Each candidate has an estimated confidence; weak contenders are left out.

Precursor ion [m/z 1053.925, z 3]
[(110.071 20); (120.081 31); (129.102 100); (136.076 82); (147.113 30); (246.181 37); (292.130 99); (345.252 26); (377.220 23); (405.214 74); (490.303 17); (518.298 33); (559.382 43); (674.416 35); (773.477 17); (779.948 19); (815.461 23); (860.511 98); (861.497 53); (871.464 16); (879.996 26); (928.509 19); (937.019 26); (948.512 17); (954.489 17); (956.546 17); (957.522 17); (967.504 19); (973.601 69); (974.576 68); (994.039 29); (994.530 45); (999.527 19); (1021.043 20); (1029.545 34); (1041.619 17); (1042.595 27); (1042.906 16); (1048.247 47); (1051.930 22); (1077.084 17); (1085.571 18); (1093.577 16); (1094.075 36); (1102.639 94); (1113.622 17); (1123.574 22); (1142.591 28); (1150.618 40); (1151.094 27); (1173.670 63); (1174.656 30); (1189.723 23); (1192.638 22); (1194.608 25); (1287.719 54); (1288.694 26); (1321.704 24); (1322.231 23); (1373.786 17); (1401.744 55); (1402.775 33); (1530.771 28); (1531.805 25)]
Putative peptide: GAYLLNKTLKSALANAENNAELSVDTLVVK, 90%
PTMs: none
Formula: C139H235N37O46
Monoisotopic mass: 3158.7187 Da
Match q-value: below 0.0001
Taxon: Akkermansia muciniphila
Residues the ladder does not order: G1-Y3, N6-T8, K10-N15, T26-L27
Marked peaks: 129.102 = y1-H2O | 136.076 = Y immonium | 147.113 = y1 | 246.181 = y2 | 292.130 = b3 | 345.252 = y3 | 377.220 = a4 | 405.214 = b4 | 490.303 = a5 | 518.298 = b5 | 559.382 = y5 | 674.416 = y6 | 773.477 = y7 | 779.948 = b15^2+ | 815.461 = b16^2+ | 860.511 = y8 | 861.497 = b8 | 871.464 = b17-NH3^2+ | 879.996 = b17^2+ | 928.509 = b18-NH3^2+ | 937.019 = b18^2+ | 956.546 = b9-H2O | 957.522 = b9-NH3 | 973.601 = y9 | 974.576 = b9 | 994.039 = b19^2+ | 1021.043 = b20-NH3^2+ | 1029.545 = b20^2+ | 1048.247 = p-NH3^3+ | 1085.571 = b21-NH3^2+ | 1093.577 = y21^2+ | 1094.075 = b21^2+ | 1102.639 = y10 | 1150.618 = b22^2+ | 1173.670 = y11 | 1287.719 = y12 | 1321.704 = y25^2+ | 1401.744 = y13 | 1530.771 = y14

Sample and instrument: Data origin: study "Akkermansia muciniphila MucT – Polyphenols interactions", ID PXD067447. The sample is from Akkermansia muciniphila ATCC BAA-835. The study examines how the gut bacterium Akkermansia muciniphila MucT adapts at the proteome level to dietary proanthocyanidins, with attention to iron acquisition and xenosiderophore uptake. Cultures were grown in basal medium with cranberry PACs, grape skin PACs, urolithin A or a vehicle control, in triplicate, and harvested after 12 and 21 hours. Recorded for this sample: strain: MucT (ATCC BAA-835); material: cells; medium: basal medium; treatment: vehicle control; time: 21 h. The digest was prepared with trypsin. Measured on Orbitrap Exploris 480 (HCD).